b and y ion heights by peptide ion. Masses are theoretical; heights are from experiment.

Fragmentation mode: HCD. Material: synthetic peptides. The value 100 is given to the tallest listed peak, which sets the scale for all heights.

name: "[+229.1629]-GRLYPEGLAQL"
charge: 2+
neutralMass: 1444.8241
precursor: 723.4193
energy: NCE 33
moz: [132.102,260.160,287.192,331.198,408.750,443.293,444.282,473.271,501.303,501.782,556.377,558.324,593.843,657.872,719.440,727.398,890.462,945.536,1002.557,1003.546,1115.641,1186.678,1314.737]
i: [4,17,1,6,3,6,1,33,2,21,4,48,66,100,17,10,1,6,7,4,11,20,1]
ann: ["y1","y2","b1","y3","b5²⁺","b2","y4","b6²⁺","y5","b7²⁺","b3","b8²⁺","b9²⁺","b10²⁺","b4","y7","y8","b6","b7","y9","b8","b9","b10"]

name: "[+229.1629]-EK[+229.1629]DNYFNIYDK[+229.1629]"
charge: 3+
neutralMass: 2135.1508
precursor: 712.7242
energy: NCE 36
moz: [358.739,359.213,376.276,416.252,473.274,491.303,554.806,628.340,654.366,685.361,716.471,741.903,767.450,823.435,831.498,880.948,881.493,889.480,945.541,1028.561,1108.604,1191.625,1255.672,1305.668,1369.715,1420.695,1482.799]
i: [4,6,68,74,35,29,38,39,68,100,1,18,20,6,7,15,32,6,8,14,7,4,5,9,8,2,3]
ann: ["b2²⁺","b1","y1","b3²⁺","b4²⁺","y2","b5²⁺","b6²⁺","y3","b7²⁺","b2","b8²⁺","y4","b9²⁺","b3","b10²⁺","y5","y10²⁺","b4","y6","b5","y7","b6","y8","b7","y9","b8"]

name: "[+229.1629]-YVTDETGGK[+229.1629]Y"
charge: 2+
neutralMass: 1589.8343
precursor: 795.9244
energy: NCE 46
moz: [393.234,492.302,539.339,593.350,596.361,653.382,708.377,754.430,837.419,883.472,938.467,995.488,998.499,1099.547]
i: [100,26,9,10,12,12,53,8,11,8,4,4,4,3]
ann: ["b1","b2","y2","b3","y3","y4","b4","y5","b5","y6","b6","b7","y7","y8"]

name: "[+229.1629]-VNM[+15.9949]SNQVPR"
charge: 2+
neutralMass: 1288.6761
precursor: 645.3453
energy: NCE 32
moz: [272.172,329.239,613.342,961.452,1018.519]
i: [1,2,100,1,1]
ann: ["y2","b1","y5","y8","b7"]

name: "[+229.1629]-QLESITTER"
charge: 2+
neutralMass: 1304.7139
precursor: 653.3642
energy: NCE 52
moz: [175.119,304.162,358.229,405.209,471.313,506.257,600.355,619.341,687.387,706.373,800.472,835.416]
i: [95,12,100,6,40,5,56,2,30,5,1,1]
ann: ["y1","y2","b1","y3","b2","y4","b3","y5","b4","y6","b5","y7"]

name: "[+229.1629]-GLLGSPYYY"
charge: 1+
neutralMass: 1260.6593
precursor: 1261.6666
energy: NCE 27
moz: [287.192,345.145,400.276,513.360,570.381,605.261,657.413,692.293,754.466,862.398,917.529,975.482,1080.593]
i: [3,2,15,31,24,9,100,2,1,2,35,2,48]
ann: ["b1","y2","b2","b3","b4","y4","b5","y5","b6","y7","b7","y8","b8"]

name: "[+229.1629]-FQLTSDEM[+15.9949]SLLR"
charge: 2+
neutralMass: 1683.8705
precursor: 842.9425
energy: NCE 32
moz: [175.119,288.203,377.239,401.287,488.319,505.297,618.381,635.354,719.429,764.397,806.461,879.424,921.488,966.456,1050.531,1067.504,1180.588,1197.566,1284.598,1308.646,1397.682,1510.766]
i: [81,7,81,13,15,75,51,14,36,49,15,4,100,9,34,17,13,5,7,13,7,7]
ann: ["y1","y2","b1","y3","y4","b2","b3","y5","b4","y6","b5","y7","b6","y8","b7","y9","y10","b8","b9","y11","b10","b11"]

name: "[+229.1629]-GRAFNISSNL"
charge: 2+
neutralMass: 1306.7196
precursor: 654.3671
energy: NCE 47
moz: [132.102,246.145,287.192,388.224,443.293,444.766,488.282,514.330,531.798,661.398,775.441,888.525,975.557]
i: [9,9,11,100,16,11,18,6,5,12,37,3,2]
ann: ["y1","y2","b1","b5²⁺","b2","b6²⁺","b7²⁺","b3","b8²⁺","b4","b5","b6","b7"]

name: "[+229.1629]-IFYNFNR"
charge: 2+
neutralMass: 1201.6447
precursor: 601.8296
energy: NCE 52
moz: [175.119,289.162,343.254,436.230,490.323,550.273,653.386,713.337,767.429,860.405]
i: [57,7,100,5,67,3,13,2,6,1]
ann: ["y1","y2","b1","y3","b2","y4","b3","y5","b4","y6"]